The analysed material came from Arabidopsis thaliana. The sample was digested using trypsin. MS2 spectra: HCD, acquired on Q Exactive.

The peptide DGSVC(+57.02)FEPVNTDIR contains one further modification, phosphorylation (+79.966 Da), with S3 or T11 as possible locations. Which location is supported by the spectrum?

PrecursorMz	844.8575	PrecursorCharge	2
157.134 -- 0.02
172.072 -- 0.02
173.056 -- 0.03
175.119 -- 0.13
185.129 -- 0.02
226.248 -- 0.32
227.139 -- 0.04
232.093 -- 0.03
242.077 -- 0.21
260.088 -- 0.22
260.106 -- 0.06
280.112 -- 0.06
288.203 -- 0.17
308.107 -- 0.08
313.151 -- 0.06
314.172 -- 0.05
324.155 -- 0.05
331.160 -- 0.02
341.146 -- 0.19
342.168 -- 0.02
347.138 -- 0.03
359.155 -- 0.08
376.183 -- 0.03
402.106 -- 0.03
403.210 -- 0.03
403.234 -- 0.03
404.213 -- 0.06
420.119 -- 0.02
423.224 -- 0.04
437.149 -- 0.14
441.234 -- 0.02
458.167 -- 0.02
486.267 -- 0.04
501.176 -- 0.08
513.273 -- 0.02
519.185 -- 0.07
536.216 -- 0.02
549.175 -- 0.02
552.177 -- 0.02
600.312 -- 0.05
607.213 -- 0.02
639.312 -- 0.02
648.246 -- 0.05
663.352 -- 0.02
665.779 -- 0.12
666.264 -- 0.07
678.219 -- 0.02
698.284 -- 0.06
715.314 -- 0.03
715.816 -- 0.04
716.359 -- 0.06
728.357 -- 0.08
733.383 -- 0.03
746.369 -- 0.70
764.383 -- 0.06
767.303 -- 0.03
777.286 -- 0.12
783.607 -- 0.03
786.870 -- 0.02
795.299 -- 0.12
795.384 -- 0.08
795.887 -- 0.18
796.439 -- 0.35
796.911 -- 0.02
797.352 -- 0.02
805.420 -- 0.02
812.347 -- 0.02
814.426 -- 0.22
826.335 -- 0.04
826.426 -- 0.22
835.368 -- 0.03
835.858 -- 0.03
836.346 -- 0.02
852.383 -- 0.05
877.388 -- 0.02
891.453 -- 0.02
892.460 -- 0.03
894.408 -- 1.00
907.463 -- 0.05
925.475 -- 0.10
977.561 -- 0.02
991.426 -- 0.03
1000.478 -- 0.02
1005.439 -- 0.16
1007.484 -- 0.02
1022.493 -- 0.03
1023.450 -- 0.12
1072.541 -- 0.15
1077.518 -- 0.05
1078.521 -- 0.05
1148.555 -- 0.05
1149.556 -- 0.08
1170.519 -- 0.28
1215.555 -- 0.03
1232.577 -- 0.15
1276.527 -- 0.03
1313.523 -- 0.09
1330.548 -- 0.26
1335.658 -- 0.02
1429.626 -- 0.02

With the modification on T11 there is a fit to y7 at 894.408, y9 at 1170.519 and y10 at 1330.548; with it on S3 there is not. The site is T11, that is, DGSVC(+57.02)FEPVNT(+79.97)DIR.

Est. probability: 0.99
Labelled peaks:
ion	m/z
y1	175.119
y2	288.203
y3	403.234
y5	698.284
y6	797.352
y7	894.408
y8	1023.450
y9	1170.519
y10	1330.548
y10++	665.779
y11	1429.626
y11++	715.314
b2	173.056
b3	260.088
b4	359.155
b5	519.185
b7	795.299
b9	991.426
y4-H3PO4	486.267
y5-H3PO4	600.312
y7-H3PO4	796.439
y7-NH3	877.388
y8-H3PO4	925.475
y8-H2O	1005.439
y9-H3PO4	1072.541
y10-H3PO4	1232.577
y10-NH3	1313.523
b3-H2O	242.077
b4-H2O	341.146
b5-H2O	501.176
b6-H2O	648.246
b7-H2O	777.286
a3	232.093
a4	331.160
a7	767.303
precursor-NH3++	836.346
VC(+57.02) internal	260.106
C(+57.02)F-CO internal	280.112
C(+57.02)F internal	308.107
SVC(+57.02) internal	347.138
C(+57.02)FE internal	437.149
VC(+57.02)FE internal	536.216
PVNT(+79.97)D internal	607.213
y11++ isotope	715.816